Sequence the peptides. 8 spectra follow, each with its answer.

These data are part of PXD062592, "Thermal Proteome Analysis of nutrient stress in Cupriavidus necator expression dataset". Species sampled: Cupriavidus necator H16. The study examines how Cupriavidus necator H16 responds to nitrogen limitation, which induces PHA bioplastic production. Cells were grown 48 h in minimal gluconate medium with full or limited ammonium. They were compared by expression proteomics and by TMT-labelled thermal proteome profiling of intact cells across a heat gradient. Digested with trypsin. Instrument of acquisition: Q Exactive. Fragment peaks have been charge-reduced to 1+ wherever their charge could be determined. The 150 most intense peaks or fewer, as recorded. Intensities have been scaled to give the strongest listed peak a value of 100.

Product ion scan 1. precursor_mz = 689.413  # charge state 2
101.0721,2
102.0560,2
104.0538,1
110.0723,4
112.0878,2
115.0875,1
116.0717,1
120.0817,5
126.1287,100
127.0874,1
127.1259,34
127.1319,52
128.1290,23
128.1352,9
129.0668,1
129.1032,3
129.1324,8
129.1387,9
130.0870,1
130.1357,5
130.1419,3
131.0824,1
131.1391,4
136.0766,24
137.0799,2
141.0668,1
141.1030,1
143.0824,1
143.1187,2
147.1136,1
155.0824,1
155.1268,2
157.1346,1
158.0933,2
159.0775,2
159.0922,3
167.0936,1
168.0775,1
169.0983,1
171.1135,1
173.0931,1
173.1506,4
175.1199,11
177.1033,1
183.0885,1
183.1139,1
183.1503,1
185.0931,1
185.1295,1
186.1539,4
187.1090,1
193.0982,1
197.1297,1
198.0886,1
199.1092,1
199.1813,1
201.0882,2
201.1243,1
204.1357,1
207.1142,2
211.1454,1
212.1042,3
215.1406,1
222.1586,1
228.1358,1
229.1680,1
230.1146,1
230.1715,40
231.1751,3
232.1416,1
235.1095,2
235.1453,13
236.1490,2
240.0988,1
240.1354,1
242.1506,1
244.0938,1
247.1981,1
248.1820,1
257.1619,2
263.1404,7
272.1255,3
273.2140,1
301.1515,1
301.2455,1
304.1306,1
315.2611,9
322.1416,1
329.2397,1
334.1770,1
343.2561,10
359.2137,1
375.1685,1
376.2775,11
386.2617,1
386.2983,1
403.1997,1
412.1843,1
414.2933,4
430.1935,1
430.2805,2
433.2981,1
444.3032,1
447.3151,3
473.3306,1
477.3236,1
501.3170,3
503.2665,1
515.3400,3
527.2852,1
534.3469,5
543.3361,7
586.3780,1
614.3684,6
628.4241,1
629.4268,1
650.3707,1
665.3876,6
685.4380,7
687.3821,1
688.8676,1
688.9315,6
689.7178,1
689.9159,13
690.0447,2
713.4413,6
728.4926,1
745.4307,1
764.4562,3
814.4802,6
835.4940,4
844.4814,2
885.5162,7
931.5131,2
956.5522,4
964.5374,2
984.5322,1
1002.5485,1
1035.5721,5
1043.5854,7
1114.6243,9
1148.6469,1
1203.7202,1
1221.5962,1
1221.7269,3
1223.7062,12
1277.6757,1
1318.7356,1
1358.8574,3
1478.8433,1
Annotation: 376.2775: y1 +K(tmt), 447.3151: y2 +A, 534.3469: y3 +S, 665.3876: y4 +M, 764.4562: y5 +V, 835.4940: y6 +A, 964.5374: y7 +E, 1035.5721: y8 +A, 343.2561: b1 +(tmt)-I, 414.2933: b2 +A, 543.3361: b3 +E, 614.3684: b4 +A, 713.4413: b5 +V, 844.4814: b6 +M, 931.5131: b7 +S, 1002.5485: b8 +A, 315.2611: a1, 386.2983: a2, 515.3400: a3, 586.3780: a4, 272.1255: int(AEA), 102.0560: imm. E, 104.0538: imm. M, 230.1715: cleaved tag, 126.1287: reporter, 127.1259: reporter, 127.1319: reporter, 128.1290: reporter, 128.1352: reporter, 129.1324: reporter, 129.1387: reporter, 130.1357: reporter, 130.1419: reporter, 131.1391: reporter, 231.1751: cleaved tag+i
Rank 1: (tmt)-IAEAVMSAK(tmt)
Assignment confidence: 99%
Observed mass: 1376.811 Da | Cleavage: one end was not made by the enzyme | Order not fixed by the main ion series: none

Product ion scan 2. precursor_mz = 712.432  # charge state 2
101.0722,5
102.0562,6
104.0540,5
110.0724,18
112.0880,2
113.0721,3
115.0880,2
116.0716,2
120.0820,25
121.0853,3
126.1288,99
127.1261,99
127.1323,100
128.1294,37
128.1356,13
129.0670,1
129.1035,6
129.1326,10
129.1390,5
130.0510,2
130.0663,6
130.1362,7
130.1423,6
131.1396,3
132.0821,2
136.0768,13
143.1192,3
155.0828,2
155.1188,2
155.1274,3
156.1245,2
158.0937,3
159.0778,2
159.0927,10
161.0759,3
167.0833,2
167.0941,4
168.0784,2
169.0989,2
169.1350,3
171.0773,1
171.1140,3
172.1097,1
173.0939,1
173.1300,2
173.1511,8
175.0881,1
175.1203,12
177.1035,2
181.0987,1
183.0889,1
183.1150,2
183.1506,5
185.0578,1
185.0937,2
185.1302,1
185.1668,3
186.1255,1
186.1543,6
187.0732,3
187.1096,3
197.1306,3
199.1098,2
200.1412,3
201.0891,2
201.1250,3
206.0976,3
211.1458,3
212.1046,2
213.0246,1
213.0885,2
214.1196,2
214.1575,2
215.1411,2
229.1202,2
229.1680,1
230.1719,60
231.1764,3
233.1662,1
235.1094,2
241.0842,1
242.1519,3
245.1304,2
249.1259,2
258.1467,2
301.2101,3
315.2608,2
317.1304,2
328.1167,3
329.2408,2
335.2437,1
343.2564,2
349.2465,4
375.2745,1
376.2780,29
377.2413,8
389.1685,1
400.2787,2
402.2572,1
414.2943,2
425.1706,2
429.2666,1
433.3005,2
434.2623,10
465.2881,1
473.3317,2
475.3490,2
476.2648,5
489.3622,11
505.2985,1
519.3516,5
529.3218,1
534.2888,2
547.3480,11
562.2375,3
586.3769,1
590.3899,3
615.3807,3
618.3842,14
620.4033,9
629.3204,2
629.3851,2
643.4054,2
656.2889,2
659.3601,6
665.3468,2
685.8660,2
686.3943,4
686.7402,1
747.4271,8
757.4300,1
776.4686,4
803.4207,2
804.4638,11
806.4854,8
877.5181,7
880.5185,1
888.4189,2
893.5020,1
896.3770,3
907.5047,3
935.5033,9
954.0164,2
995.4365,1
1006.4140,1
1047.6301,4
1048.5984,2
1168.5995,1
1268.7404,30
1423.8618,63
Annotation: 376.2780: y1 +K(tmt), 489.3622: y2 +L, 620.4033: y3 +M, 806.4854: y4 +W, 877.5181: y5 +A, 1047.6301: y7 +GL, 377.2413: b1 +(tmt)-F, 434.2623: b2 +G, 547.3480: b3 +L, 618.3842: b4 +A, 804.4638: b5 +W, 935.5033: b6 +M, 1048.5984: b7 +L, 349.2465: a1, 519.3516: a3, 590.3899: a4, 776.4686: a5, 907.5047: a6, 1423.8618: parent, 242.1519: int(GLA), 389.1685: int(AWM), 104.0540: imm. M, 120.0820: imm. F, 159.0927: imm. W, 230.1719: cleaved tag, 126.1288: reporter, 127.1261: reporter, 127.1323: reporter, 128.1294: reporter, 128.1356: reporter, 129.1326: reporter, 129.1390: reporter, 130.1362: reporter, 130.1423: reporter, 131.1396: reporter, 121.0853: imm. F+i, 231.1764: cleaved tag+i
Rank 1: (tmt)-FGLAWMLK(tmt)
Assignment confidence: 99%
Observed mass: 1422.849 Da | Cleavage: one end was not made by the enzyme | Order not fixed by the main ion series: none

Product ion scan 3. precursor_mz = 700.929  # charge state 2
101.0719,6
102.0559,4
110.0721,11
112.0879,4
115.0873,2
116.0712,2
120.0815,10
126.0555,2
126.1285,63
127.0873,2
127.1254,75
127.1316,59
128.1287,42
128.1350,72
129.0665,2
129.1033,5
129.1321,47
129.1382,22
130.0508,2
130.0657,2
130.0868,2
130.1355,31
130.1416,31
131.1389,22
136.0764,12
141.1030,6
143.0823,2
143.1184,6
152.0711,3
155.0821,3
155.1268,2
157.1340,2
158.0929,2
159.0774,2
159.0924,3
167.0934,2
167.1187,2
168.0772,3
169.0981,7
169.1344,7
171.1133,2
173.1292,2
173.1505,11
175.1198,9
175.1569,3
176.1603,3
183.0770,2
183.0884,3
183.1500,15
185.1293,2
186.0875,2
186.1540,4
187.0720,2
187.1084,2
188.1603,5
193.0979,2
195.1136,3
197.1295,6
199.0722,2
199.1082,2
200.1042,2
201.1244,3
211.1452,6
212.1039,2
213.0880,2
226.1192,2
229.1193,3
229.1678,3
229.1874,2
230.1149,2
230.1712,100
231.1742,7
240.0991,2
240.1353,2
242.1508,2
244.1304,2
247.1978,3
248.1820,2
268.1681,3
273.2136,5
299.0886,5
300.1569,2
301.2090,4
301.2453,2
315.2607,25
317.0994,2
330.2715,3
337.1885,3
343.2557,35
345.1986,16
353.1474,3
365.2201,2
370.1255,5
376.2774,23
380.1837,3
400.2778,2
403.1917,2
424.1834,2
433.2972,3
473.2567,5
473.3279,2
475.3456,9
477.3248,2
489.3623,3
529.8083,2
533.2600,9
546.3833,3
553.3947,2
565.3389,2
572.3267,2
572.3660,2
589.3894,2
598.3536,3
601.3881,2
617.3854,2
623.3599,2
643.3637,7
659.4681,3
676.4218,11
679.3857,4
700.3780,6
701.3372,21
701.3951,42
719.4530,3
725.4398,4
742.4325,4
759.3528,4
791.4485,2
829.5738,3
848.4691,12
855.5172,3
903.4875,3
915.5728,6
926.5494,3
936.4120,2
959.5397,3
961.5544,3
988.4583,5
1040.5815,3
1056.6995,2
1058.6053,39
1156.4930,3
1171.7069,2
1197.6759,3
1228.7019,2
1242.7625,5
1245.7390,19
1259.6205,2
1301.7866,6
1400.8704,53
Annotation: 475.3456: y2 +K(tmt)V, 589.3894: y3 +N, 676.4218: y4 +S, 791.4485: y5 +D, 848.4691: y6 +G, 961.5544: y7 +L, 1058.6053: y8 +P, 529.8083: y8^2, 343.2557: b1 +(tmt)-L, 553.3947: b3 +PL, 725.4398: b5 +GD, 572.3660: y3-NH3, 315.2607: a1, 268.1681: int(PLG), 230.1712: cleaved tag, 126.1285: reporter, 127.1254: reporter, 127.1316: reporter, 128.1287: reporter, 128.1350: reporter, 129.1321: reporter, 129.1382: reporter, 130.1355: reporter, 130.1416: reporter, 131.1389: reporter, 231.1742: cleaved tag+i
Rank 1: (tmt)-LPLGDSNK(tmt)V
Assignment confidence: 99%
Observed mass: 1399.843 Da | Cleavage: one end was not made by the enzyme | Order not fixed by the main ion series: K8-V9

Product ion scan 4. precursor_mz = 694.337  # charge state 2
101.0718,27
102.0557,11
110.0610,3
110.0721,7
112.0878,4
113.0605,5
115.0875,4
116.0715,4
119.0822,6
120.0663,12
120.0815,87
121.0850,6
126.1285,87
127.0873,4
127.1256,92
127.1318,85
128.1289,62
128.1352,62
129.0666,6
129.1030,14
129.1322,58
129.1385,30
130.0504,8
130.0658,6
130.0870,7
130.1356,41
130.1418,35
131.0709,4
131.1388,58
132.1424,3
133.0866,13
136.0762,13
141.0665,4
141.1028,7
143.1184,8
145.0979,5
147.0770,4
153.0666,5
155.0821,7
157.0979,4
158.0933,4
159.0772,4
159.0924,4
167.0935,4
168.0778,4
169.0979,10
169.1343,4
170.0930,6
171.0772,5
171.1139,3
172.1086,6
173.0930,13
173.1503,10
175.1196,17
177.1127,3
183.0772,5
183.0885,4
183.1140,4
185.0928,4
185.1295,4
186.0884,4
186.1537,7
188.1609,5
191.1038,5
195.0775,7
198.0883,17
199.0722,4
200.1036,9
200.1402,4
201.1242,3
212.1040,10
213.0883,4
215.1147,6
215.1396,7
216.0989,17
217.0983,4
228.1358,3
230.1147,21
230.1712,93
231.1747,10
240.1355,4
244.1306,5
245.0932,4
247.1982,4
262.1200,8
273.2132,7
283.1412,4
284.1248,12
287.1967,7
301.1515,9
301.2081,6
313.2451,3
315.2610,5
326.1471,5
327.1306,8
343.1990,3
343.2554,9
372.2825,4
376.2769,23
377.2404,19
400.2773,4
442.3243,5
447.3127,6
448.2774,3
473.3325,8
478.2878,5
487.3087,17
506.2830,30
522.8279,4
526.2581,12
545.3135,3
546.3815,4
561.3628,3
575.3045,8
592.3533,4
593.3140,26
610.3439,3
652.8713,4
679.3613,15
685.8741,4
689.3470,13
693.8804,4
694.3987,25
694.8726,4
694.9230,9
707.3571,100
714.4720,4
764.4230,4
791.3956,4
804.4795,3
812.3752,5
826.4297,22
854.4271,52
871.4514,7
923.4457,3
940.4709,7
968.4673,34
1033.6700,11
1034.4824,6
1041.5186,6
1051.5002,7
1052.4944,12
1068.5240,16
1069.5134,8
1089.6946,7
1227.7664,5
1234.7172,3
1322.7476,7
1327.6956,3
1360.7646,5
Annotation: 120.0663: y1 +T, 191.1038: y2 +A, 377.2404: b1 +(tmt)-F, 506.2830: b2 +E, 593.3140: b3 +S, 707.3571: b4 +N, 854.4271: b5 +F, 968.4673: b6 +N, 1069.5134: b7 +T, 102.0557: y1-H2O, 173.0930: y2-H2O, 301.1515: y3-H2O, 575.3045: b3-H2O, 689.3470: b4-H2O, 1051.5002: b7-H2O, 1052.4944: b7-NH3, 478.2878: a2, 679.3613: a4, 826.4297: a5, 940.4709: a6, 1041.5186: a7, 101.0718: imm. Q, 120.0815: imm. F, 230.1712: cleaved tag, 126.1285: reporter, 127.1256: reporter, 127.1318: reporter, 128.1289: reporter, 128.1352: reporter, 129.1322: reporter, 129.1385: reporter, 130.1356: reporter, 130.1418: reporter, 131.1388: reporter, 121.0850: imm. F+i, 132.1424: reporter+i, 231.1747: cleaved tag+i
Rank 1: (tmt)-FESNFNTQAT
Assignment confidence: 99%
Observed mass: 1386.659 Da | Cleavage: one end was not made by the enzyme | Order not fixed by the main ion series: none

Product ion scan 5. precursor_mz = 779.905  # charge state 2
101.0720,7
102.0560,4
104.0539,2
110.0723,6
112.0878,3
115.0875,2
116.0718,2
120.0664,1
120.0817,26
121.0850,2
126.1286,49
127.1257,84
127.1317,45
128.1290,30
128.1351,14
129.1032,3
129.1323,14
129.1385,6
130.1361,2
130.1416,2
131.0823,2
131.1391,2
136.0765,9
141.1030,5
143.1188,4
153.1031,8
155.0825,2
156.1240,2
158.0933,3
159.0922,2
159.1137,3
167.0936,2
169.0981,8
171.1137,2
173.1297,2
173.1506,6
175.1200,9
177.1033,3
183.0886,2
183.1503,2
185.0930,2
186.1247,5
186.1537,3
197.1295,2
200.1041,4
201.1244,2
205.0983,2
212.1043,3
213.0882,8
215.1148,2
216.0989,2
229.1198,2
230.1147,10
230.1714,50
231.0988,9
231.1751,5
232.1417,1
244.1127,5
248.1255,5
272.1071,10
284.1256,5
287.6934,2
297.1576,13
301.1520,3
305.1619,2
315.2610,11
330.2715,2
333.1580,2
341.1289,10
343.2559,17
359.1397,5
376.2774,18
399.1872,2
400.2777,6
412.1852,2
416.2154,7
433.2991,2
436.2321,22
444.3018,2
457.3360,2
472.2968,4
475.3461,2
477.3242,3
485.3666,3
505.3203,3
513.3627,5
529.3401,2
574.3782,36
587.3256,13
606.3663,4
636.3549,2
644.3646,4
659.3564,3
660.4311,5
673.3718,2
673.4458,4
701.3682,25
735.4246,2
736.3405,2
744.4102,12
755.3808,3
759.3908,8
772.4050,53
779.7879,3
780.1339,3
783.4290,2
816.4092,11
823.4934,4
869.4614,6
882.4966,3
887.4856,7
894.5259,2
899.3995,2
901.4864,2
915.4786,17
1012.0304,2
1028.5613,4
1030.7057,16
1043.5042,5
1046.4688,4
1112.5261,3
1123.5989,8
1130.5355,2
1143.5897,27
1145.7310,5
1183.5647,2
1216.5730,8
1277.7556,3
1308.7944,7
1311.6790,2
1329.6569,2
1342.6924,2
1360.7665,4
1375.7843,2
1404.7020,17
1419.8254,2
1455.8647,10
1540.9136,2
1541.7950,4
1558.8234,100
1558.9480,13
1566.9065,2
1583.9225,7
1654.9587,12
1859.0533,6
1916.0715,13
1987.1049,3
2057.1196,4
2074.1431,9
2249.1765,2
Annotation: 120.0664: y1 +T, 248.1255: y2 +Q, 416.2154: y4 +PA, 343.2559: b1 +(tmt)-L, 529.3401: b2 +W, 644.3646: b3 +D, 759.3908: b4 +D, 816.4092: b5 +G, 915.4786: b6 +V, 1028.5613: b7 +I, 1143.5897: b8 +D, 1311.6790: b10 +PA, 102.0560: y1-H2O, 230.1147: y2-H2O, 231.0988: y2-NH3, 301.1520: y3-H2O, 399.1872: y4-NH3, 315.2610: a1, 887.4856: a6, 101.0720: imm. Q, 159.0922: imm. W, 230.1714: cleaved tag, 126.1286: reporter, 127.1257: reporter, 127.1317: reporter, 128.1290: reporter, 128.1351: reporter, 129.1323: reporter, 129.1385: reporter, 130.1361: reporter, 130.1416: reporter, 131.1391: reporter, 231.1751: cleaved tag+i
Rank 1: (tmt)-LWDDGVIDPAQT
Assignment confidence: 99%
Observed mass: 1557.795 Da | Cleavage: one end was not made by the enzyme | Order not fixed by the main ion series: P9-A10

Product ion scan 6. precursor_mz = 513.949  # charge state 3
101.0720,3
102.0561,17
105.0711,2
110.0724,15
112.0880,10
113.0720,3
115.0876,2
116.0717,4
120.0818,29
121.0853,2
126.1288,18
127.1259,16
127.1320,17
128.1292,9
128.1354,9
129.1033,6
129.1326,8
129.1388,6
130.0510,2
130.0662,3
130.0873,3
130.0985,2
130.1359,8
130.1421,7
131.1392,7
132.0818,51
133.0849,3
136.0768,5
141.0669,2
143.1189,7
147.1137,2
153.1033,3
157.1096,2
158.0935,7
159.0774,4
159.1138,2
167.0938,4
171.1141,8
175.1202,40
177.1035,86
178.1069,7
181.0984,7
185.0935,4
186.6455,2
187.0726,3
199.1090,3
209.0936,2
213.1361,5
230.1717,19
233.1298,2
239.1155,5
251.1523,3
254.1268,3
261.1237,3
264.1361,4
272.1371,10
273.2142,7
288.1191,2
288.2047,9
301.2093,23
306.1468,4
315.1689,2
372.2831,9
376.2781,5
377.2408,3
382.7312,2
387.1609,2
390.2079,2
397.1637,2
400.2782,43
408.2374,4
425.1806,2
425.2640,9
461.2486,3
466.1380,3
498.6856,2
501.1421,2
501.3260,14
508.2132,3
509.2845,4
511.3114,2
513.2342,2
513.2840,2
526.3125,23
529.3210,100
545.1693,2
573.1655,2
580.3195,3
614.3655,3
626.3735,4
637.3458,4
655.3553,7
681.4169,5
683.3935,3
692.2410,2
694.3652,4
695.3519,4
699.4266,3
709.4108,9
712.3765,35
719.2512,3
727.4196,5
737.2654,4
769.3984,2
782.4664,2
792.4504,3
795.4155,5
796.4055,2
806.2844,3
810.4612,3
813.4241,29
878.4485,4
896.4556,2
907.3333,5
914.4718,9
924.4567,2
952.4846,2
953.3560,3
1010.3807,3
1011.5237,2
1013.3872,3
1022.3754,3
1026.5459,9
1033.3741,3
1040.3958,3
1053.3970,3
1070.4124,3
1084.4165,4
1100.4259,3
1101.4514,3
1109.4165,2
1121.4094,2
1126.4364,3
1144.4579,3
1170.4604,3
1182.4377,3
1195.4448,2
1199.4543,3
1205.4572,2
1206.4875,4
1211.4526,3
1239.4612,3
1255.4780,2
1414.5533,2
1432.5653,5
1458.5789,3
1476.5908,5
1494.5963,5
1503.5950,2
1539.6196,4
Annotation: 175.1202: y1 +R, 288.2047: y2 +L, 425.2640: y3 +H, 213.1361: y3^2, 526.3125: y4 +T, 655.3553: y5 +E, 712.3765: y6 +G, 813.4241: y7 +T, 914.4718: y8 +T, 1011.5237: y9 +P, 301.2093: b1 +(tmt)-A, 400.2782: b2 +V, 529.3210: b3 +E, 626.3735: b4 +P, 727.4196: b5 +T, 157.1096: y1-H2O, 158.0935: y1-NH3, 408.2374: y3-NH3, 509.2845: y4-NH3, 637.3458: y5-H2O, 694.3652: y6-H2O, 695.3519: y6-NH3, 795.4155: y7-H2O, 796.4055: y7-NH3, 896.4556: y8-H2O, 511.3114: b3-H2O, 709.4108: b5-H2O, 810.4612: b6-H2O, 273.2142: a1, 372.2831: a2, 501.3260: a3, 699.4266: a5, 141.0669: int(TG-H2O), 159.0774: int(TG), 171.1141: int(PT-CO), 181.0984: int(PT-H2O), 187.0726: int(GE), 199.1090: int(PT), 239.1155: int(TH), 251.1523: int(HL), 288.1191: int(TGE), 425.1806: int(GETH), 102.0561: imm. E, 110.0724: imm. H, 112.0880: imm. R-NH3, 230.1717: cleaved tag, 126.1288: reporter, 127.1259: reporter, 127.1320: reporter, 128.1292: reporter, 128.1354: reporter, 129.1326: reporter, 129.1388: reporter, 130.1359: reporter, 130.1421: reporter, 131.1392: reporter
Rank 1: (tmt)-AVEPTTGETHLR
Assignment confidence: 99%
Observed mass: 1538.825 Da | Cleavage: one end was not made by the enzyme | Order not fixed by the main ion series: none

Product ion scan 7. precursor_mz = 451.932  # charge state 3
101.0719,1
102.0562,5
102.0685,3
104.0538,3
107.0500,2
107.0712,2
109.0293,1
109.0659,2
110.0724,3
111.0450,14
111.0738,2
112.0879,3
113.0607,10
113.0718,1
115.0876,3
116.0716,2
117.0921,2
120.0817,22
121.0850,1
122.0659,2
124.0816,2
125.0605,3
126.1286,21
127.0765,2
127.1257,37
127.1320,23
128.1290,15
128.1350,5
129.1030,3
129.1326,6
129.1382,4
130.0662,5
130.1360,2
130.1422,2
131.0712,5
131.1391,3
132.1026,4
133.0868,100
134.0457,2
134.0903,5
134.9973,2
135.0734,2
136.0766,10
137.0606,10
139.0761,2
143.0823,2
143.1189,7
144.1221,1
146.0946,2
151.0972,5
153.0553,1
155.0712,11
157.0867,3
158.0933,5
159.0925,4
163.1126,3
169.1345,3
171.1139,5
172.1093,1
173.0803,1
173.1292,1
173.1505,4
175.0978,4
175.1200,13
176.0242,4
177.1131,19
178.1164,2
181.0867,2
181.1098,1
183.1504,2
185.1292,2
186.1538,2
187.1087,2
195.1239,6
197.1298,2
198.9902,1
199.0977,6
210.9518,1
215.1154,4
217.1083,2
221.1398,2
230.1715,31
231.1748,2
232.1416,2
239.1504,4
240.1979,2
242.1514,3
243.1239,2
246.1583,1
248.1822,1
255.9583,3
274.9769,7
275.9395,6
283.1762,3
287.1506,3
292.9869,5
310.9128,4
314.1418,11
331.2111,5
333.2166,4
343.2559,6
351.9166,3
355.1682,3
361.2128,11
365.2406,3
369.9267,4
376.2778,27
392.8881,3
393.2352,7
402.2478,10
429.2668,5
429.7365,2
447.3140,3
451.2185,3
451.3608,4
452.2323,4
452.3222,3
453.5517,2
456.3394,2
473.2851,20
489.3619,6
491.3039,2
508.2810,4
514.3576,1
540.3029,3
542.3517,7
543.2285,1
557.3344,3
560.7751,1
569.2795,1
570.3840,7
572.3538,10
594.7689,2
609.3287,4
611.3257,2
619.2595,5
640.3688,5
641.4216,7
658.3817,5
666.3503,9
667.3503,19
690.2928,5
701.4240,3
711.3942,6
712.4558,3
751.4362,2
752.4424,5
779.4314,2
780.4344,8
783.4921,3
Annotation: 175.1200: y1 +R, 232.1416: y2 +G, 331.2111: y3 +V, 402.2478: y4 +A, 473.2851: y5 +A, 572.3538: y6 +V, 361.2128: b1 +(tmt)-M, 508.2810: b2 +F, 609.3287: b3 +T, 666.3503: b4 +G, 779.4314: b5 +I, 158.0933: y1-NH3, 215.1154: y2-NH3, 333.2166: a1, 751.4362: a5, 104.0538: imm. M, 112.0879: imm. R-NH3, 120.0817: imm. F, 230.1715: cleaved tag, 126.1286: reporter, 127.1257: reporter, 127.1320: reporter, 128.1290: reporter, 128.1350: reporter, 129.1326: reporter, 129.1382: reporter, 130.1360: reporter, 130.1422: reporter, 131.1391: reporter, 121.0850: imm. F+i, 231.1748: cleaved tag+i, 667.3503: b4+i, 752.4424: a5+i, 780.4344: b5+i
Rank 1: (tmt)-MFTGIVAAVGR with an M+3 precursor
Assignment confidence: 99%
Observed mass: 1352.774 Da (M+3 peak) | Order not fixed by the main ion series: none

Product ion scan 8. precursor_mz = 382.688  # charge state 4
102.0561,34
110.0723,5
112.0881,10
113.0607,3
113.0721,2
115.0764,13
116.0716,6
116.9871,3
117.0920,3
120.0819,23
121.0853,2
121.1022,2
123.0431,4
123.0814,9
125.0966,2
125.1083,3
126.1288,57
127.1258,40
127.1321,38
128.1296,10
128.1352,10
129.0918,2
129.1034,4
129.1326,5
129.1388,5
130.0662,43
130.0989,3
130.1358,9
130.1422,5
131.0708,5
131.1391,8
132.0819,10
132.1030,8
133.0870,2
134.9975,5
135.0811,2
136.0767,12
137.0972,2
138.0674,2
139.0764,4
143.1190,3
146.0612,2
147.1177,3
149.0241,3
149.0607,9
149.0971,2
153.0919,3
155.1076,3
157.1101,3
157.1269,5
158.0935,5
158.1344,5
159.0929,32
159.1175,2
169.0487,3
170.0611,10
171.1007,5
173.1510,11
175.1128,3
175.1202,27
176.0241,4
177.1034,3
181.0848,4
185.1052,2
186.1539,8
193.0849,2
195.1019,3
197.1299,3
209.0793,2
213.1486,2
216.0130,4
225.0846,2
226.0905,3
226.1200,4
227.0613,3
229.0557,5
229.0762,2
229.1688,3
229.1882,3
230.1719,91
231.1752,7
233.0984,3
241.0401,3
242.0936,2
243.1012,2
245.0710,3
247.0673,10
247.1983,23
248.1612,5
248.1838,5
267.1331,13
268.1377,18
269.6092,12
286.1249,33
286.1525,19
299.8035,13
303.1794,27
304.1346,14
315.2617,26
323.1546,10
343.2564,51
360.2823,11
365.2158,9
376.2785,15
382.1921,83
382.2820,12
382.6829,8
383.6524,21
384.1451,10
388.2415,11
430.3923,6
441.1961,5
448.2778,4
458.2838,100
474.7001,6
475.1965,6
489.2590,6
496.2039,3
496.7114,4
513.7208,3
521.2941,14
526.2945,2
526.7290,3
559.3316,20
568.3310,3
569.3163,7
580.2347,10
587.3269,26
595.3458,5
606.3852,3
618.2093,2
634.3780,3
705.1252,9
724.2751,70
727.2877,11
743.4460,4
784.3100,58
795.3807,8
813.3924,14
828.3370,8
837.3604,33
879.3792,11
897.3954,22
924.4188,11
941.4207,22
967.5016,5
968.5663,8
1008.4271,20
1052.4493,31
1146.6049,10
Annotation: 175.1202: y1 +R, 303.1794: y2 +Q, 489.2590: y3 +W, 727.2877: y5 +E(ca)A, 828.3370: y6 +T, 941.4207: y7 +L, 343.2564: b1 +(tmt)-L, 458.2838: b2 +D, 587.3269: b3 +E, 157.1101: y1-H2O, 158.0935: y1-NH3, 286.1525: y2-NH3, 1052.4493: y8-H2O, 526.7290: y8-H2O^2, 569.3163: b3-H2O, 315.2617: a1, 559.3316: a3, 102.0561: imm. E, 112.0881: imm. R-NH3, 159.0929: imm. W, 230.1719: cleaved tag, 126.1288: reporter, 127.1258: reporter, 127.1321: reporter, 128.1296: reporter, 128.1352: reporter, 129.1326: reporter, 129.1388: reporter, 130.1358: reporter, 130.1422: reporter, 131.1391: reporter, 231.1752: cleaved tag+i
Rank 1: (tmt)-LDELTEAWQR with a calcium ion in place of two protons (+37.947 Da) (unlocalised)
Assignment confidence: 90%
Observed mass: 1526.723 Da